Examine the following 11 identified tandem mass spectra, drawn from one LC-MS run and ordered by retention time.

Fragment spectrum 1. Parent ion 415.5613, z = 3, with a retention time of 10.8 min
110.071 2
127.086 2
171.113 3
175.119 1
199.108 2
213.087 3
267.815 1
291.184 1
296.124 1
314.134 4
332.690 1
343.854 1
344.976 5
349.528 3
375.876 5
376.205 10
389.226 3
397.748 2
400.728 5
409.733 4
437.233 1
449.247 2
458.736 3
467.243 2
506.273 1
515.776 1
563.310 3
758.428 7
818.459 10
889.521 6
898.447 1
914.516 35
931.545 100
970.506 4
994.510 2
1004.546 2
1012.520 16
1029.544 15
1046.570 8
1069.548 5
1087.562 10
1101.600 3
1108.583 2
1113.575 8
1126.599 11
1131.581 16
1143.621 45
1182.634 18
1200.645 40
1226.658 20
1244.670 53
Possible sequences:
- TPDHGRHRRL (0.99)
Modified residues: none
Monoisotopic mass: 1243.6646 Da
Bond coverage: 6 of 9
From protein: Peroxiredoxin-4 (PRDX4, Q13162)
Measured neutral mass: 1243.662 Da
Peak labels:
| m/z | ion |
|---|---|
| 291.184 | y4^2+ |
| 397.748 | y6^2+ |
| 931.545 | y7 |
| 1046.570 | y8 |
| 349.528 | y8^3+ |
| 1143.621 | y9 |
| 199.108 | b2 |
| 314.134 | b3 |
| 1113.575 | b9 |
| 914.516 | y7-NH3 |
| 1029.544 | y8-NH3 |
| 1126.599 | y9-NH3 |
| 563.310 | y9-H2O^2+ |
| 296.124 | b3-H2O |
| 171.113 | a2 |
| 1244.670 | prec |
| 213.087 | PD internal |
| 110.071 | Imm-H |

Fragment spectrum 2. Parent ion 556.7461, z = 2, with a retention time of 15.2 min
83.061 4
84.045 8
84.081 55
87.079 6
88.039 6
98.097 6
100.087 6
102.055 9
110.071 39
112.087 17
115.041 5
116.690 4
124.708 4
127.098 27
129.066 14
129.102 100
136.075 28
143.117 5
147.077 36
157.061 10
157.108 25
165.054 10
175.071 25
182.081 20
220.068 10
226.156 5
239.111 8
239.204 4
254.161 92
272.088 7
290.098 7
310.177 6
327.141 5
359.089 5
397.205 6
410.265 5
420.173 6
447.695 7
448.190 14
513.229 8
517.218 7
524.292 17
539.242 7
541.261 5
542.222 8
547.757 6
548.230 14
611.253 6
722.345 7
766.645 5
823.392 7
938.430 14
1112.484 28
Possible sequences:
- SSDTSHTSKY (0.99)
Modified residues: none
Monoisotopic mass: 1111.4782 Da
Bond coverage: 7 of 9
From protein: Period circadian protein homolog 2 (PER2, O15055)
Measured neutral mass: 1111.478 Da
Peak labels:
| m/z | ion |
|---|---|
| 182.081 | y1 |
| 310.177 | y2 |
| 397.205 | y3 |
| 722.345 | y6 |
| 823.392 | y7 |
| 513.229 | y9^2+ |
| 175.071 | b2 |
| 290.098 | b3 |
| 157.061 | b2-H2O |
| 272.088 | b3-H2O |
| 147.077 | a2 |
| 548.230 | prec-NH3^2+ |
| 1112.484 | prec |
| 84.081 | Imm-K-NH3 |
| 88.039 | Imm-D |
| 110.071 | Imm-H |
| 136.075 | Imm-Y |

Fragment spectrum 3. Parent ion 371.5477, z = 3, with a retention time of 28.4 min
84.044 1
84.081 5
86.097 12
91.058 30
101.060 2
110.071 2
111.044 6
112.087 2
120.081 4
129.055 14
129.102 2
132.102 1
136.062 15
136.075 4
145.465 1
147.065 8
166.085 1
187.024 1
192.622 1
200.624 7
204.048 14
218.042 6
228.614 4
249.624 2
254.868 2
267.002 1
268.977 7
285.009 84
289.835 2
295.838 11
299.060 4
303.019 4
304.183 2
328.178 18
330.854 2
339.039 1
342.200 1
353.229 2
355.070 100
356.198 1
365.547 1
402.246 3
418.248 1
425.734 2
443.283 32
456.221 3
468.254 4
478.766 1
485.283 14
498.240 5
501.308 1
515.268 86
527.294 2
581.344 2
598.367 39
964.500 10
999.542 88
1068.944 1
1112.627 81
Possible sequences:
- RSRDPVRNL (0.99)
Modified residues: none
Monoisotopic mass: 1111.6210 Da
Bond coverage: 6 of 8
From protein: Tectonic-like complex member MKS1 (MKS1, Q9NXB0)
Measured neutral mass: 1111.621 Da
Peak labels:
| m/z | ion |
|---|---|
| 132.102 | y1 |
| 402.246 | y3 |
| 501.308 | y4 |
| 598.367 | y5 |
| 478.766 | y8^2+ |
| 200.624 | b3^2+ |
| 515.268 | b4 |
| 356.198 | b6^2+ |
| 581.344 | y5-NH3 |
| 498.240 | b4-NH3 |
| 249.624 | b4-NH3^2+ |
| 425.734 | b7-NH3^2+ |
| 964.500 | b8-NH3 |
| 365.547 | prec-H2O^3+ |
| 1112.627 | prec |
| 353.229 | PVR internal |
| 456.221 | SRDP internal |
| 468.254 | RDPV internal |
| 86.097 | Imm-L/I |
| 112.087 | Imm-R-NH3 |

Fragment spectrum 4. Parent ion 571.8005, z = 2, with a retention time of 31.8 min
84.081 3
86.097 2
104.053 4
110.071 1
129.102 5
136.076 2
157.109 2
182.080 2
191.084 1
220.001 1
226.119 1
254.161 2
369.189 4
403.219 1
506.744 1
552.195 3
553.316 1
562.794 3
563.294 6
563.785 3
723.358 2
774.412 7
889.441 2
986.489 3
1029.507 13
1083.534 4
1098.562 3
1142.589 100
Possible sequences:
- RPDGRGTPSSL (0.90)
Modified residues: none
Monoisotopic mass: 1141.5840 Da
Bond coverage: 4 of 10
From protein: Myotubularin-related protein 5 (SBF1, O95248)
Measured neutral mass: 1141.586 Da
Peak labels:
| m/z | ion |
|---|---|
| 403.219 | y4 |
| 774.412 | y8 |
| 889.441 | y9 |
| 986.489 | y10 |
| 254.161 | b2 |
| 369.189 | b3 |
| 723.358 | b7-NH3 |
| 562.794 | prec-H2O^2+ |
| 1142.589 | prec |
| 86.097 | Imm-L/I |

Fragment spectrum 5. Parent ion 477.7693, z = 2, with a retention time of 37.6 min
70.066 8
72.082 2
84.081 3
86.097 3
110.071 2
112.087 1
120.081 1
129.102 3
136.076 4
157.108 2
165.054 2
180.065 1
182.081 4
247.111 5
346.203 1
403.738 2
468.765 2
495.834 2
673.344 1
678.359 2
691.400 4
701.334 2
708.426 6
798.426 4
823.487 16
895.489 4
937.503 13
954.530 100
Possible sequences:
- RPQLGRPM (0.90)
Modified residues: none
Monoisotopic mass: 953.5229 Da
Bond coverage: 2 of 7
From protein: Cytochrome c oxidase subunit 6A1, mitochondrial (COX6A1, P12074)
Measured neutral mass: 953.524 Da
Peak labels:
| m/z | ion |
|---|---|
| 247.111 | y2 |
| 798.426 | y7 |
| 708.426 | b6 |
| 691.400 | b6-NH3 |
| 346.203 | b6-NH3^2+ |
| 468.765 | prec-H2O^2+ |
| 954.530 | prec |
| 70.066 | Imm-P |
| 86.097 | Imm-L/I |
| 112.087 | Imm-R-NH3 |

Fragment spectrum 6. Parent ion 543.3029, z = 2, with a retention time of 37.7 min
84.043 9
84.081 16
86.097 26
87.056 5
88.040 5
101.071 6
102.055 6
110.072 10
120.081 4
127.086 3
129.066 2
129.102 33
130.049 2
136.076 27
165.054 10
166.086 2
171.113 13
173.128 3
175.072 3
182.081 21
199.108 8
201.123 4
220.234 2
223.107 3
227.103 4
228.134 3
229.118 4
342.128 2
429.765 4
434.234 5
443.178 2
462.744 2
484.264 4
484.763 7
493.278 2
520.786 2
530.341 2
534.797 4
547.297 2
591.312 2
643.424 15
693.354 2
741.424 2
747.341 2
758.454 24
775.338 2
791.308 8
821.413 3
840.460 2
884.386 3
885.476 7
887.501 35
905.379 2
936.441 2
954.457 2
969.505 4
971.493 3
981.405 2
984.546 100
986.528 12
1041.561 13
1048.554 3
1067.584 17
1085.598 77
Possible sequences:
- TPEDLRKQV (0.99)
Modified residues: none
Monoisotopic mass: 1084.5877 Da
Bond coverage: 7 of 8
From protein: Homeobox protein cut-like 1 (CUX1, P39880)
Measured neutral mass: 1084.591 Da
Peak labels:
| m/z | ion |
|---|---|
| 530.341 | y4 |
| 643.424 | y5 |
| 758.454 | y6 |
| 887.501 | y7 |
| 984.546 | y8 |
| 199.108 | b2 |
| 443.178 | b4 |
| 840.460 | b7 |
| 484.763 | b8^2+ |
| 228.134 | y2-H2O |
| 229.118 | y2-NH3 |
| 741.424 | y6-NH3 |
| 484.264 | y8-NH3^2+ |
| 171.113 | a2 |
| 1085.598 | prec |
| 227.103 | PE internal |
| 342.128 | PED internal |
| 84.081 | Imm-K-NH3 |
| 86.097 | Imm-L/I |
| 88.040 | Imm-D |
| 101.071 | Imm-Q |
| 102.055 | Imm-E |

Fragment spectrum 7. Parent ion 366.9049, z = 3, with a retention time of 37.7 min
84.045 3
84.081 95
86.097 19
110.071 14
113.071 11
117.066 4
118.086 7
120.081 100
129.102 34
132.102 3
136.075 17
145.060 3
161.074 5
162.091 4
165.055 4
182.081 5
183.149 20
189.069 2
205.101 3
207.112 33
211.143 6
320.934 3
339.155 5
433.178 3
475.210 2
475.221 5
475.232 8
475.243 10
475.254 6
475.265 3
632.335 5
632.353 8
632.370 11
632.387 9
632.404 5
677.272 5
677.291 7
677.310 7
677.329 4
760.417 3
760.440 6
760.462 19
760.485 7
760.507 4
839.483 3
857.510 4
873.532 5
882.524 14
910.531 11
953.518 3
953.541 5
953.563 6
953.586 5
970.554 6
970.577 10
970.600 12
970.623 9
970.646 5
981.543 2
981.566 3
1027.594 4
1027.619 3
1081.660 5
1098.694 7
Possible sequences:
- KPLKGSLRSL (0.90)
Modified residues: none
Monoisotopic mass: 1097.6921 Da
Bond coverage: 4 of 9
From protein: Neural cell adhesion molecule L1-like protein (CHL1, O00533)
Measured neutral mass: 1097.693 Da
Peak labels:
| m/z | ion |
|---|---|
| 132.102 | y1 |
| 632.370 | y6 |
| 760.462 | y7 |
| 970.600 | y9 |
| 953.586 | y9-NH3 |
| 1098.694 | prec |
| 84.081 | Imm-K-NH3 |
| 86.097 | Imm-L/I |

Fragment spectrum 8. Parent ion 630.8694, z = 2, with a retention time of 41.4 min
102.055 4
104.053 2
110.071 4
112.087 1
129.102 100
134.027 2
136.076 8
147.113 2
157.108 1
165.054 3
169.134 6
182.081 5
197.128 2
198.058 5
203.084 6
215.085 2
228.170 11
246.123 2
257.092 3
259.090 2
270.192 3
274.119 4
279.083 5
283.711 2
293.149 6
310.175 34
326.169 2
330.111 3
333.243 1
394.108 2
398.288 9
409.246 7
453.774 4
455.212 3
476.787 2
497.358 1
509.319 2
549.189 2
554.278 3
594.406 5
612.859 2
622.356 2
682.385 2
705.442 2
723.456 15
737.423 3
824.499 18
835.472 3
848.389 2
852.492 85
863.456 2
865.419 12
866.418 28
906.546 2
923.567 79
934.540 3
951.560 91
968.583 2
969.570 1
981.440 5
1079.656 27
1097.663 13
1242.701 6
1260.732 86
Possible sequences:
- RIKPVEEVKY (0.99)
Modified residues: none
Monoisotopic mass: 1259.7238 Da
Bond coverage: 7 of 9
From protein: Uncharacterized protein C1orf21 (C1orf21, Q9H246)
Measured neutral mass: 1259.724 Da
Peak labels:
| m/z | ion |
|---|---|
| 182.081 | y1 |
| 310.175 | y2 |
| 409.246 | y3 |
| 863.456 | y7 |
| 270.192 | b2 |
| 398.288 | b3 |
| 594.406 | b5 |
| 723.456 | b6 |
| 852.492 | b7 |
| 951.560 | b8 |
| 1079.656 | b9 |
| 293.149 | y2-NH3 |
| 705.442 | b6-H2O |
| 835.472 | b7-NH3 |
| 934.540 | b8-NH3 |
| 824.499 | a7 |
| 923.567 | a8 |
| 622.356 | prec-NH3^2+ |
| 1260.732 | prec |
| 169.134 | PV-CO internal |
| 197.128 | PV internal |
| 228.170 | VK internal |
| 259.090 | EE internal |
| 326.169 | PVE internal |
| 455.212 | PVEE internal |
| 554.278 | PVEEV internal |
| 102.055 | Imm-E |
| 112.087 | Imm-R-NH3 |
| 136.076 | Imm-Y |

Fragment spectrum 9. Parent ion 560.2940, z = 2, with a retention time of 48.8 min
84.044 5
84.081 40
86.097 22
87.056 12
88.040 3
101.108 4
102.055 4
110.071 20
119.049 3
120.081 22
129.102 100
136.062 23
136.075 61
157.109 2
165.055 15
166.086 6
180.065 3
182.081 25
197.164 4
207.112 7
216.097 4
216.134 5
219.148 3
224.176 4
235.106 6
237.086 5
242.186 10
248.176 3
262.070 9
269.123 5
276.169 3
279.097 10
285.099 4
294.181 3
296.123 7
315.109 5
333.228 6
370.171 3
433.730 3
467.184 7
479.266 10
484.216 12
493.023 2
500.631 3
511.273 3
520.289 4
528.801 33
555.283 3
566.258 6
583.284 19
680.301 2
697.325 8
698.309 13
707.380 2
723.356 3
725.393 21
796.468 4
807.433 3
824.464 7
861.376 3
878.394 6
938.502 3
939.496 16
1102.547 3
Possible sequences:
- KLPGNTNVNY (0.90)
Modified residues: none
Monoisotopic mass: 1118.5720 Da
Bond coverage: 4 of 9
From protein: Nucleosome-remodeling factor subunit BPTF (BPTF, Q12830)
Measured neutral mass: 1118.573 Da
Peak labels:
| m/z | ion |
|---|---|
| 182.081 | y1 |
| 296.123 | y2 |
| 878.394 | y8 |
| 242.186 | b2 |
| 725.393 | b7 |
| 824.464 | b8 |
| 938.502 | b9 |
| 279.097 | y2-NH3 |
| 861.376 | y8-NH3 |
| 224.176 | b2-H2O |
| 707.380 | b7-H2O |
| 807.433 | b8-NH3 |
| 101.108 | a1 |
| 796.468 | a8 |
| 269.123 | PGN internal |
| 370.171 | PGNT internal |
| 484.216 | PGNTN internal |
| 583.284 | PGNTNV internal |
| 84.081 | Imm-K-NH3 |
| 86.097 | Imm-L/I |
| 87.056 | Imm-N |
| 136.075 | Imm-Y |

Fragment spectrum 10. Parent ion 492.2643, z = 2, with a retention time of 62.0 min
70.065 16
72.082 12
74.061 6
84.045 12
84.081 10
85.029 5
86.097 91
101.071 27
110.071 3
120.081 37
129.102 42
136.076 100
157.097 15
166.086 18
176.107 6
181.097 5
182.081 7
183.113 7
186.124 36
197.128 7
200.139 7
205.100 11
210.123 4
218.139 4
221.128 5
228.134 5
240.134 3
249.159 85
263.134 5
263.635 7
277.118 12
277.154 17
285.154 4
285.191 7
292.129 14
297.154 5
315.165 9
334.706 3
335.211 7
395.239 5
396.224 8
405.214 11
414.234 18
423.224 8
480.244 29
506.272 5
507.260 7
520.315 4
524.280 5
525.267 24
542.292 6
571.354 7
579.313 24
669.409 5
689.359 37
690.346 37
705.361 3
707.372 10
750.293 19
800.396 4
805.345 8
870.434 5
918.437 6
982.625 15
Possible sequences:
- LYQVGKEF (0.99)
Modified residues: none
Monoisotopic mass: 982.5124 Da
Bond coverage: 6 of 7
From protein: Cytoplasmic dynein 1 heavy chain 1 (DYNC1H1, Q14204)
Measured neutral mass: 982.514 Da
Peak labels:
| m/z | ion |
|---|---|
| 166.086 | y1 |
| 423.224 | y3 |
| 480.244 | y4 |
| 579.313 | y5 |
| 707.372 | y6 |
| 870.434 | y7 |
| 277.154 | b2 |
| 405.214 | b3 |
| 277.118 | y2-H2O |
| 689.359 | y6-H2O |
| 690.346 | y6-NH3 |
| 249.159 | a2 |
| 129.102 | VG-CO internal |
| 157.097 | VG internal |
| 186.124 | GK internal |
| 200.139 | QV-CO internal |
| 228.134 | QV internal |
| 285.154 | QVG internal |
| 285.191 | VGK internal |
| 292.129 | YQ internal |
| 297.154 | GKE-H2O internal |
| 315.165 | GKE internal |
| 414.234 | VGKE internal |
| 72.082 | Imm-V |
| 84.045 | Imm-E-H2O |
| 84.081 | Imm-K-NH3 |
| 86.097 | Imm-L/I |
| 101.071 | Imm-Q |
| 120.081 | Imm-F |
| 136.076 | Imm-Y |

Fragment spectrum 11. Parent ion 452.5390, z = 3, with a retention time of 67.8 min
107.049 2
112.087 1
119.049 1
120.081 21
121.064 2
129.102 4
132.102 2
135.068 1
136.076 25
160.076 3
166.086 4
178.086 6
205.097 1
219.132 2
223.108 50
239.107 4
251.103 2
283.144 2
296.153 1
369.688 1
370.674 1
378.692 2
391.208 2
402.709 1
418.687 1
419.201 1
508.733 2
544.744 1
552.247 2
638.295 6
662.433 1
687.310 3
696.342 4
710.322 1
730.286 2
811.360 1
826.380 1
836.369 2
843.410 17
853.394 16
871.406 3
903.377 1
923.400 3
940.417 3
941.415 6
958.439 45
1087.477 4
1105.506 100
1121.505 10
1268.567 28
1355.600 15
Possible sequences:
- SYFDRYRDSF (0.99)
Modified residues: none
Monoisotopic mass: 1354.5942 Da
Bond coverage: 7 of 9
From protein: Nuclear receptor coactivator 5 (NCOA5, Q9HCD5)
Measured neutral mass: 1354.595 Da
Peak labels:
| m/z | ion |
|---|---|
| 166.086 | y1 |
| 687.310 | y5 |
| 843.410 | y6 |
| 958.439 | y7 |
| 1105.506 | y8 |
| 1268.567 | y9 |
| 251.103 | b2 |
| 552.247 | b8^2+ |
| 826.380 | y6-NH3 |
| 941.415 | y7-NH3 |
| 544.744 | y8-NH3^2+ |
| 223.108 | a2 |
| 1355.600 | prec |
| 419.201 | FDR internal |
| 112.087 | Imm-R-NH3 |
| 120.081 | Imm-F |
| 136.076 | Imm-Y |

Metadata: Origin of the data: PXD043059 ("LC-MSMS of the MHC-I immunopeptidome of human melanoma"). Derived from Homo sapiens. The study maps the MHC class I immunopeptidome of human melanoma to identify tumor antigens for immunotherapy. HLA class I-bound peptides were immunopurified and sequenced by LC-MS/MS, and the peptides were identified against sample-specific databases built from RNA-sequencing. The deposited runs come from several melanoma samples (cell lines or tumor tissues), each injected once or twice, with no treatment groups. Conditions of this sample: extract: MHC class I immunoprecipitated peptides. These peptides were analyzed without prior protease digestion. Data were collected on orbitrap.